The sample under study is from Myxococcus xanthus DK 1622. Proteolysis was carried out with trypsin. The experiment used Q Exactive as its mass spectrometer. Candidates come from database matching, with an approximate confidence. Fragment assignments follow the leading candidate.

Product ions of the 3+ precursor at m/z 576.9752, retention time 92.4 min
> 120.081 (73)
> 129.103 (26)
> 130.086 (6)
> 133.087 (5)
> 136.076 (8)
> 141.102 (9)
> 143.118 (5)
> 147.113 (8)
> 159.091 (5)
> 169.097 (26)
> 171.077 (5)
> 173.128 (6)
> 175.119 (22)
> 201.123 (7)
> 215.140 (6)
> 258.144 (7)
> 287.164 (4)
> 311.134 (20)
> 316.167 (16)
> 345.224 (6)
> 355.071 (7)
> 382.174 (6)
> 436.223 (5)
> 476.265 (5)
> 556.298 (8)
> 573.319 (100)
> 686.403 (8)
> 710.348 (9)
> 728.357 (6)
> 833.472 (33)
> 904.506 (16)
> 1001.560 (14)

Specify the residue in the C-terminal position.
Arginine, symbol R.

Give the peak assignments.
y1: 175.119
y3: 345.224
y4: 476.265
y5: 573.319
y5²⁺: 287.164
y6: 686.403
y7: 833.472
y8: 904.506
y9: 1001.560
b7: 728.357
y5-NH3: 556.298
b3-NH3: 311.134
b4-NH3: 382.174
b7-H2O: 710.348
internal-PA-CO: 141.102
internal-PA: 169.097
internal-SL-CO: 173.128
internal-SL: 201.123
internal-PAF: 316.167
Imm-F: 120.081

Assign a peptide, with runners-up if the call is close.
1. QAQAESLPAFLPMGLR, secure

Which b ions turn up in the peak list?
b7.